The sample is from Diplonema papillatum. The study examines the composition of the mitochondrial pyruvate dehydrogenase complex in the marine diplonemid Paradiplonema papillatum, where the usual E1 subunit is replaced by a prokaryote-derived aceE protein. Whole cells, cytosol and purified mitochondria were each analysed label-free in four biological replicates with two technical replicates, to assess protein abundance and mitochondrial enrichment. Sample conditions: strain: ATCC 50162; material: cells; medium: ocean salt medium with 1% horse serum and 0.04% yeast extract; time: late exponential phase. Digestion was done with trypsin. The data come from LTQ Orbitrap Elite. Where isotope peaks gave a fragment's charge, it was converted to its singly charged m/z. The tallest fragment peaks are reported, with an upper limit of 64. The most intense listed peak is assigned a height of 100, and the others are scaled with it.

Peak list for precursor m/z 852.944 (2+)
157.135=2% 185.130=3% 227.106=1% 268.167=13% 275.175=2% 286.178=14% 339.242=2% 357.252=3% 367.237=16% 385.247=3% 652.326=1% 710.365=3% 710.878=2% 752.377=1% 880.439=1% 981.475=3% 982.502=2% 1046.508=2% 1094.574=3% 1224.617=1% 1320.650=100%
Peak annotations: 275.175: y2; 752.377: y6; 880.439: y7; 981.475: y8; 1094.574: y9; 1320.650: y11; 710.365: y12²⁺; 185.130: b2; 286.178: b3; 385.247: b4; 652.326: y11-NH3²⁺; 268.167: b3-H2O; 367.237: b4-H2O; 157.135: a2; 357.252: a4; 227.106: internal PE; 710.878: y12²⁺ 13C
Best match: ALTVPELTQQSFDAK[Carbamidomethyl] (uncertain); or ALTVPELTQQSFD[Carbamidomethyl]AK (outside chance)
The fragments leave the site open.
Precursor neutral mass: 1703.873 Da